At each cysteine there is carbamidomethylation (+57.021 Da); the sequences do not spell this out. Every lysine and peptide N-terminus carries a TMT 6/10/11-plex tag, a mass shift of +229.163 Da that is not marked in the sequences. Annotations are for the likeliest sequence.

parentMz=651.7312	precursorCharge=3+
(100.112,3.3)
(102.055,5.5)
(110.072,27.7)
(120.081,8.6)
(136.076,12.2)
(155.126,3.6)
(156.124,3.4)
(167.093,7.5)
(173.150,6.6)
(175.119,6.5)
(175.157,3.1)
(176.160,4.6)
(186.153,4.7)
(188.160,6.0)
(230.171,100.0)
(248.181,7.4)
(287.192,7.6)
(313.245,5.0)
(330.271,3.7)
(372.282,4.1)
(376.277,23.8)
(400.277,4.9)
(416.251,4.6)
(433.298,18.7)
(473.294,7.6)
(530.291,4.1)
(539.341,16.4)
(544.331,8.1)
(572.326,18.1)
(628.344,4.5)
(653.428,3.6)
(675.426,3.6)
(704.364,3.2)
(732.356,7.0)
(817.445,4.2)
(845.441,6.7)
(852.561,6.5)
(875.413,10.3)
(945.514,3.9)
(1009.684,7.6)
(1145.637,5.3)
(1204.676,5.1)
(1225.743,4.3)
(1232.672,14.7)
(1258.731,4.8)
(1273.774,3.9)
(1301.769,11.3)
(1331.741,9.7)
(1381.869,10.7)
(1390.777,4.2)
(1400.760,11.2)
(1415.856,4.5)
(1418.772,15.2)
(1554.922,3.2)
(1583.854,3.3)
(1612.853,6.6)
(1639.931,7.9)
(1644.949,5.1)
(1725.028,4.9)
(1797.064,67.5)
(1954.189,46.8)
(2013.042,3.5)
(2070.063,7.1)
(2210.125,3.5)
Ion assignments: y(1) 376.277, y(2) 539.341, y(4) 1009.684, y(7) 1381.869, b(1) 287.192, b(2) 400.277, b(4) 572.326, b(5) 732.356, b(6) 845.441, b(8) 1301.769, a(2) 372.282, a(4) 544.331, a(5) 704.364, a(6) 817.445, a(8) 1273.774, immonium Y 136.076, tag ion 230.171
Match: GLGDCLVKIYK, confident, 99%
Modified residues: only the fixed ones | Elemental formula: C81[13C]12H156N17[15N]3O22S | Precursor neutral mass: 1952.172 Da

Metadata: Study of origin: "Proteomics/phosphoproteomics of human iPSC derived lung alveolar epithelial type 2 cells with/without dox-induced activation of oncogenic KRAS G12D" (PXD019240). Sampled organism(s): Homo sapiens. Experimental condition: strain: iPSC line with NKX2-1 GFP and SFTPC tdTomato reporters; material: iPSC-derived alveolar epithelial type 2 cells; genotype: doxycycline-inducible KRAS G12D in AAVS1; extract: whole proteome; tmt mix: doxycycline vs vehicle. The protease used was trypsin. What were the spectra measured on? Q Exactive HF-X. Multiply charged fragments may be listed at their singly charged m/z, since the data were charge-deconvoluted.